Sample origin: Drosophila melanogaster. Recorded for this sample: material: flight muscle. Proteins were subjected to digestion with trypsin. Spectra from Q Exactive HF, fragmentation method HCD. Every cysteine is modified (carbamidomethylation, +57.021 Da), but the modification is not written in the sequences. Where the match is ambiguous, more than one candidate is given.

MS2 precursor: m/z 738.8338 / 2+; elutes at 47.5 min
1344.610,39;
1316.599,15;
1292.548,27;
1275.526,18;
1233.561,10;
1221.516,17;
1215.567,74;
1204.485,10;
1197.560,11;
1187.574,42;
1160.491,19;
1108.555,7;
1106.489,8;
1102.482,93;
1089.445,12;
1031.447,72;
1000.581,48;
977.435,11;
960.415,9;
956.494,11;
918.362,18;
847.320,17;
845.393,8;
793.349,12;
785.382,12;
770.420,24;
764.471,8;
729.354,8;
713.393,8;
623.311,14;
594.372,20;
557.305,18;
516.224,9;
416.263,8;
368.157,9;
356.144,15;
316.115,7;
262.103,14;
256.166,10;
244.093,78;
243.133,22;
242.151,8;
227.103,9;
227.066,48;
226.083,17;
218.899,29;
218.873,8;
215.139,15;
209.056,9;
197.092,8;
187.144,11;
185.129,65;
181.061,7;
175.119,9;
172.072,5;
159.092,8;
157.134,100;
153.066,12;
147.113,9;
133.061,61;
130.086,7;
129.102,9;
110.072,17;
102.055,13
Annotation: y1 (133.061), y2 (262.103), y8 (977.435), y9 (1106.489), y10 (1221.516), y11 (1292.548), b2 (185.129), b3 (256.166), b7 (785.382), b9 (1031.447), b9^2 (516.224), b10 (1102.482), b11 (1215.567), b12 (1344.610), y2-18 (244.093), y8-17 (960.415), y9-17 (1089.445), y10-17 (1204.485), y11-17 (1275.526), b11-18 (1197.560), a2 (157.134), a11 (1187.574), LE-28 internal (215.139), LE internal (243.133), ADE internal (316.115), Imm-E (102.055)
Rank 1: ALADEERMDALEN (near certain, 99%)
Calculated mass: 1475.6562 Da; Precursor mass error: -2.1 ppm; Matched intensity: 62%; Bonds covered: 9 of 12; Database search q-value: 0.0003; Precursor neutral mass: 1475.653 Da; Peptide ends: one end was not made by the enzyme